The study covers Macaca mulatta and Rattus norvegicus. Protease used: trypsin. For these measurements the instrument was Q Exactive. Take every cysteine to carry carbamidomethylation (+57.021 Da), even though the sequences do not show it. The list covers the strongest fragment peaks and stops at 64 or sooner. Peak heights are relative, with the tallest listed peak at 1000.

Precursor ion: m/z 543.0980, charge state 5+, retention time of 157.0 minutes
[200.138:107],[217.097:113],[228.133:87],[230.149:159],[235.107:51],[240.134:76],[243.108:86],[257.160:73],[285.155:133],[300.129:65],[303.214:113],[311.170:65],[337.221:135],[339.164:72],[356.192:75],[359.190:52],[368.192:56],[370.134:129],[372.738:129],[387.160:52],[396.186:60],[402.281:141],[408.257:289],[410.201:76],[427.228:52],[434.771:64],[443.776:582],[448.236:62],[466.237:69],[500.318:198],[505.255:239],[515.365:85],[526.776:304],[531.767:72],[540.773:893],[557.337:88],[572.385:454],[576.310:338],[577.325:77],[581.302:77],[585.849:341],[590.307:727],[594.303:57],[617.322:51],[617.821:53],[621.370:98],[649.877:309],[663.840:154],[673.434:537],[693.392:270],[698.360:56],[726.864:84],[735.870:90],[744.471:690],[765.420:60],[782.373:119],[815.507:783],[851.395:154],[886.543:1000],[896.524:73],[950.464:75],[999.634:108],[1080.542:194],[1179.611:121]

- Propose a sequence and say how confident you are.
  TKEQASHLGGAVFSGAGNIAAATGLVKR (0.99)

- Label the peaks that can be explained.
  886.54 = y9 | 540.77 = b11++ | 815.51 = y8 | 590.31 = b12++ | 744.47 = y7 | 443.78 = y9++ | 673.43 = y6 | 572.39 = y5 | 585.85 = y12++ | 649.88 = y14++ | 408.26 = y8++ | 693.39 = y15++ | 505.26 = b10++ | 500.32 = y10++ | 1080.54 = b11 | 230.15 = b2 | 663.84 = b13++ | 402.28 = y3 | 337.22 = y6++ | 285.16 = internal GNI | 372.74 = y7++ | 1179.61 = b12 | 782.37 = b7 | 303.21 = y2 | 217.10 = internal FS-H2O | 999.63 = y10 | 200.14 = internal NI-CO | 621.37 = y13++ | 735.87 = b15++ | 557.34 = y11++ | 228.13 = internal NI | 243.11 = internal AGN | 515.37 = y4 | 726.86 = b15-H2O++ | 581.30 = b12-H2O++ | 356.19 = internal AGNI | 531.77 = b11-H2O++ | 300.13 = internal GAGN | 434.77 = y9-H2O++ | 448.24 = b8++ | 698.36 = b14-H2O++ | 359.19 = b3 | 235.11 = internal FS

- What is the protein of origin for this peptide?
  Beta-synuclein (SNCB, F7H5W4, Macaca mulatta), residues 64 to 91; number of other genes with the same peptide: 1.

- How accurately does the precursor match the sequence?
  +0.8 ppm, based on a calculated m/z of 543.0976.

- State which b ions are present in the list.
  b2, b3, b7, b8, b10, b11, b12, b13 and b15.